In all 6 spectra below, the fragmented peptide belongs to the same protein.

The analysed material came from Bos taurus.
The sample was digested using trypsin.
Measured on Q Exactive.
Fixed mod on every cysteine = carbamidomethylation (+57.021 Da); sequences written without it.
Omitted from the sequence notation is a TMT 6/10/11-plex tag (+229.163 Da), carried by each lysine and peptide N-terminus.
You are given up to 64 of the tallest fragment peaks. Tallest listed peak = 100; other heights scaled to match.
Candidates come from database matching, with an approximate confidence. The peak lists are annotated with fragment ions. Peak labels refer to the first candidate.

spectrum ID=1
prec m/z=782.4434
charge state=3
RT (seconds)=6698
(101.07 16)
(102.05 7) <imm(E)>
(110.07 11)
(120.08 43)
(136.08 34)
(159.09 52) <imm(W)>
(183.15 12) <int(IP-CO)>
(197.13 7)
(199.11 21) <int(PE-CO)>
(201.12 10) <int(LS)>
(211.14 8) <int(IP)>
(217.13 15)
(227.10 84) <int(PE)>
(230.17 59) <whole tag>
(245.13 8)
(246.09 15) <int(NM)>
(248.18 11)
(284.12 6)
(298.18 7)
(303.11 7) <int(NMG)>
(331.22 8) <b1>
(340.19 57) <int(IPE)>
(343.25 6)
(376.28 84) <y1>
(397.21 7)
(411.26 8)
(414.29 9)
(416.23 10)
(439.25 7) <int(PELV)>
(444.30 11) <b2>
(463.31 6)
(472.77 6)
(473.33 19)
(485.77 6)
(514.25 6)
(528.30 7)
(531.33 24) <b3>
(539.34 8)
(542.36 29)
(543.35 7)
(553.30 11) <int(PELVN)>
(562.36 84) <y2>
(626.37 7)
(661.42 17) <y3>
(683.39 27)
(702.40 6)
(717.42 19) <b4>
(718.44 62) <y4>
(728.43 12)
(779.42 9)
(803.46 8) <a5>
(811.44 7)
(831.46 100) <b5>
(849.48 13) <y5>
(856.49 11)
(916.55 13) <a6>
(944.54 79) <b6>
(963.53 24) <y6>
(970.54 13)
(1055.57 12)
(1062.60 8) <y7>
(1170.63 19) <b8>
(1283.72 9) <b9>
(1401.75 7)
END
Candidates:
1. TLSWNIPELVNMGVWK: confident, 99%

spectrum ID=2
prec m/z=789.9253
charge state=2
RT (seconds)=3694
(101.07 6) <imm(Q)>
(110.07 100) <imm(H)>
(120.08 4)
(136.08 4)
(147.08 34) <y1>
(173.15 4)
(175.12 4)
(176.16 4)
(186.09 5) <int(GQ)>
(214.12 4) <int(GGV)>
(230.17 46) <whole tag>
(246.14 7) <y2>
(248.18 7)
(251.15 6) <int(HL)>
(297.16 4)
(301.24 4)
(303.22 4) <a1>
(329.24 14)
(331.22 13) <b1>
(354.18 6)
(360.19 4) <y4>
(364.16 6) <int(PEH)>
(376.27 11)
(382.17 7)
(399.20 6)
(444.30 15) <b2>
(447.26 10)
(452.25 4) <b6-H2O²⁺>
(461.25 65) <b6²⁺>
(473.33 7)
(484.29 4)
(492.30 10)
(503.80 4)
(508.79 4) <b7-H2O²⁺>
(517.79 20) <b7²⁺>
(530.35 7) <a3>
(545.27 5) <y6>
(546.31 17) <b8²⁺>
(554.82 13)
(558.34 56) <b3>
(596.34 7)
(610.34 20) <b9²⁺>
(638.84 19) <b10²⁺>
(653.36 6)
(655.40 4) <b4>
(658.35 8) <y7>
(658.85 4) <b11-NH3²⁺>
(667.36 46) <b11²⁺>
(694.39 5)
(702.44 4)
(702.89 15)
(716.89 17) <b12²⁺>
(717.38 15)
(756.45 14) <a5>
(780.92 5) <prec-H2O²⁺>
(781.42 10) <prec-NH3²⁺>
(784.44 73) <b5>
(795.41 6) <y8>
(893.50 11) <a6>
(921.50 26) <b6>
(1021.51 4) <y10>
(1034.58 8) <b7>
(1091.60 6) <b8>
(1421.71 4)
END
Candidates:
1. TLNPEHLGQGGVQ: confident, 99%

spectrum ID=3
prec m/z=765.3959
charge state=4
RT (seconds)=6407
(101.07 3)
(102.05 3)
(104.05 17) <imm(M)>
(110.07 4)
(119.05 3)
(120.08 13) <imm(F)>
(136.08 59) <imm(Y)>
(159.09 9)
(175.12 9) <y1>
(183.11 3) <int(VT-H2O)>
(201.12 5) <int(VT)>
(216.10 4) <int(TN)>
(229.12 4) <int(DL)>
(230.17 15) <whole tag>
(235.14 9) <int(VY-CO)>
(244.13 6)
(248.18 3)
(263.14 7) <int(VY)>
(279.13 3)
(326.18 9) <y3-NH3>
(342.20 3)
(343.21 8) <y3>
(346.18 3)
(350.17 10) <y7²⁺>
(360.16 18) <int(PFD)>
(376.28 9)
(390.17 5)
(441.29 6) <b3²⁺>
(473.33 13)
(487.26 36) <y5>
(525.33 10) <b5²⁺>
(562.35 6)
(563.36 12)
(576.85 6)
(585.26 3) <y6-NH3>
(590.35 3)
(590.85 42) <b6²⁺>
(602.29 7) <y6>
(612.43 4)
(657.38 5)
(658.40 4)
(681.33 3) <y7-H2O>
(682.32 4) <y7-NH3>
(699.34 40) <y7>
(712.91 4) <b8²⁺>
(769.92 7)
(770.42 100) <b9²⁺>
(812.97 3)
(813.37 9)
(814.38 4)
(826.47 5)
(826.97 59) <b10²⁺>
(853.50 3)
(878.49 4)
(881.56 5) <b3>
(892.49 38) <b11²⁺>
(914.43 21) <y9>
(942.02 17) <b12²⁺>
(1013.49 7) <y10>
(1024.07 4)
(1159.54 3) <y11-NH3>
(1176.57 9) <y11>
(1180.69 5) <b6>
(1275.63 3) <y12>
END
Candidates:
1. FFKPAMPFDLMVYVTNPDGSPAR: fairly confident, 90%

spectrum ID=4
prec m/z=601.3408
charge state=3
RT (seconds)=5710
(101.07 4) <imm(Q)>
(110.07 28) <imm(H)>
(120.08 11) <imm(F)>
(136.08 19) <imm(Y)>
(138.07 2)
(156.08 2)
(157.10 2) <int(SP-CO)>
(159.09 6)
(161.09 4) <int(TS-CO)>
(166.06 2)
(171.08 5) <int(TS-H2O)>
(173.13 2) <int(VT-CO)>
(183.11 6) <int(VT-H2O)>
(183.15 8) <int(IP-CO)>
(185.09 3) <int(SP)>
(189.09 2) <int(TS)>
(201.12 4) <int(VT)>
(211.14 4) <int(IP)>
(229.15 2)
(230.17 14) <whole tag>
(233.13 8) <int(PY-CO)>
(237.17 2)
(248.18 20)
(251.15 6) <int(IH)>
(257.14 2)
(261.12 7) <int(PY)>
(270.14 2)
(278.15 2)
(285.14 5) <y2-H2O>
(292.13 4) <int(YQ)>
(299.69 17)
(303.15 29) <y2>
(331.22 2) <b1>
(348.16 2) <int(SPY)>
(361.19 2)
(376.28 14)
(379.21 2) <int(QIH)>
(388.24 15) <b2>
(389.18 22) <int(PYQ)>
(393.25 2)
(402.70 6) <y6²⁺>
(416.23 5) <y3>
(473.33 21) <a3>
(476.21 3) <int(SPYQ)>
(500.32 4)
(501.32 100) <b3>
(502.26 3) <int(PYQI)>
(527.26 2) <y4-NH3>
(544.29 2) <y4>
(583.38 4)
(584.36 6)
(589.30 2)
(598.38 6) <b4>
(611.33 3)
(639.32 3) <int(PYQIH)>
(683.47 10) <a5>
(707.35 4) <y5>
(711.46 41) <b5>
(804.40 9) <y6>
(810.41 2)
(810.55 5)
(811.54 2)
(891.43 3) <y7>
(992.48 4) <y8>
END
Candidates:
1. TGIPIVTSPYQIHF: confident, 99%

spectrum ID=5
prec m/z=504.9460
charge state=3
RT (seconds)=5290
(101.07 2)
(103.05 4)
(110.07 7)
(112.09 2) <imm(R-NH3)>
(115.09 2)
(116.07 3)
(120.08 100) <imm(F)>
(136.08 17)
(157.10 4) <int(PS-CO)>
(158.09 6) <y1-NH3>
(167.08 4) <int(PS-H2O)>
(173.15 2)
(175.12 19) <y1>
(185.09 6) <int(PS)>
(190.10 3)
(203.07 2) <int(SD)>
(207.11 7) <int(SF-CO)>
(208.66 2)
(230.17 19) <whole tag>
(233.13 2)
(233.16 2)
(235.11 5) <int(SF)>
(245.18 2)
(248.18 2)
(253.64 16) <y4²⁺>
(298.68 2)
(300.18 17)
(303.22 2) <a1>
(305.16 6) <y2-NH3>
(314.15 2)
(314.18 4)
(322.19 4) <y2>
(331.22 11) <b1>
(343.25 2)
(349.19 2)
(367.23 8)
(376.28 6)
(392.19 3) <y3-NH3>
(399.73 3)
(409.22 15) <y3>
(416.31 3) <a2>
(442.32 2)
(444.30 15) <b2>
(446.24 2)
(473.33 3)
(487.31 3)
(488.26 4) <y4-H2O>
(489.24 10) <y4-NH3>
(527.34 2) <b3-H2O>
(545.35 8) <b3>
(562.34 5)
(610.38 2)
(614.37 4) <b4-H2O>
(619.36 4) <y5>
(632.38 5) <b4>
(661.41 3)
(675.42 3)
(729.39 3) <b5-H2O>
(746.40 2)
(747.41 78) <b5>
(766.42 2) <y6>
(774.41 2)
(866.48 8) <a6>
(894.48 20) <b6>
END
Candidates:
1. TITSDFIPSFR: confident, 99%

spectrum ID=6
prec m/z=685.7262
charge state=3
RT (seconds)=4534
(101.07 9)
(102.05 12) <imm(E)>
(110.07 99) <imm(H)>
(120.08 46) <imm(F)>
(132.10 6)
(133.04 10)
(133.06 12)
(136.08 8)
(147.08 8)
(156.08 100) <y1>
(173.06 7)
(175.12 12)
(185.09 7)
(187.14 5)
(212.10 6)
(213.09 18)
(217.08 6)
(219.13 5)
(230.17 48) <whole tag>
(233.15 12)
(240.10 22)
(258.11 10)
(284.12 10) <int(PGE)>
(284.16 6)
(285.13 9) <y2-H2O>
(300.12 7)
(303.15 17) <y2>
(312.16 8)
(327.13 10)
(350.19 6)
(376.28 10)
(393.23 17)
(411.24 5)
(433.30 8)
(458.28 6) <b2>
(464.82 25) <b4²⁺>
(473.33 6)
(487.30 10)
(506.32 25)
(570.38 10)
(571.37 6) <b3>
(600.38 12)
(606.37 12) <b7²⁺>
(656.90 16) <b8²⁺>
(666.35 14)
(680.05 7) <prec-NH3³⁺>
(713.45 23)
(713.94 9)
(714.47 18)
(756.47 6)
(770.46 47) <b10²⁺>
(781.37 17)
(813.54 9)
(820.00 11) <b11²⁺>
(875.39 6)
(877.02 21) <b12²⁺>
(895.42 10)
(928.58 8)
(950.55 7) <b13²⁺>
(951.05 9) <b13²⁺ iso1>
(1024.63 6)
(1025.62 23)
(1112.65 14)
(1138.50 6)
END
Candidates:
1. VELKPGETLNVNFH: confident, 99%

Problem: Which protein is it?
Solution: Complement C3 (C3, Q2UVX4).